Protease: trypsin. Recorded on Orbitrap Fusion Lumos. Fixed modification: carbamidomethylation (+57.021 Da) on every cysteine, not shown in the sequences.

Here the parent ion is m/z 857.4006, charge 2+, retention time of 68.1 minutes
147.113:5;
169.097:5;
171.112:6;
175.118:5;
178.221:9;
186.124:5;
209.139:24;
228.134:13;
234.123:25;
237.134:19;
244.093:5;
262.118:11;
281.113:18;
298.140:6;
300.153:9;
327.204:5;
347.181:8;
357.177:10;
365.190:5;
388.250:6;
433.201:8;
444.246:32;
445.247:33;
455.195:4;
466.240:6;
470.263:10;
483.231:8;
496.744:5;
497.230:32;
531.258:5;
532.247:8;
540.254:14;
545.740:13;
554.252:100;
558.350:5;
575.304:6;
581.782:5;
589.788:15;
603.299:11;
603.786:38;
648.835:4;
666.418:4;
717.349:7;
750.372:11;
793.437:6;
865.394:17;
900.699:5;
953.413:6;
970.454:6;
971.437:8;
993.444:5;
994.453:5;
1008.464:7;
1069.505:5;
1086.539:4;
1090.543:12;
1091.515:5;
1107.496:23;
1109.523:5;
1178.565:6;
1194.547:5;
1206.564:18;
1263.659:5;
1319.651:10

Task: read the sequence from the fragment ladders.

The precursor at m/z 857.4006 with charge 2+ has a neutral mass of 1712.787 Da.

Start at 1.007 (a proton) and follow the b series from the N-terminus:
b2 237.134: +236.127 = tentatively H + V, order unknown
b3 365.190: +128.056 = Q
b4 466.240: +101.050 = T
b5 603.299: +137.059 = H
b6 750.372: +147.073 = F
b7 865.394: +115.022 = D
b8 993.444: +128.050 = Q
b9 1107.496: +114.052 = N
b10 1206.564: +99.068 = V
b11 1319.651: +113.087 = L/I
Step from the final b ion to the whole peptide (MH+ - H2O): 376.13 = an unread stretch

From these steps alone: {236.127}QTHFDQNVL{376.13}. Read L as L or I.

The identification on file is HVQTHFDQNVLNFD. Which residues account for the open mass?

Gap 236.127 -> HV (236.127)
Gap 376.13 -> NFD (376.138)
The peptide's calculated mass is 1712.791 Da.

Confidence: 99%
Explained peaks:
- 209.139: a2
- 228.134: int. VQ
- 234.123: int. NF-CO
- 237.134: b2
- 244.093: int. DQ
- 262.118: int. NF
- 281.113: y2
- 327.204: int. NVL
- 347.181: b3-H2O
- 365.190: b3
- 433.201: b7^2
- 466.240: b4
- 497.230: b8^2
- 545.740: b9-NH3^2
- 554.252: b9^2
- 575.304: a5
- 603.299: b5
- 603.786: b10^2
- 717.349: b12^2
- 750.372: b6
- 865.394: b7
- 993.444: b8
- 994.453: b8 isotope
- 1107.496: b9
- 1178.565: a10
- 1206.564: b10
- 1319.651: b11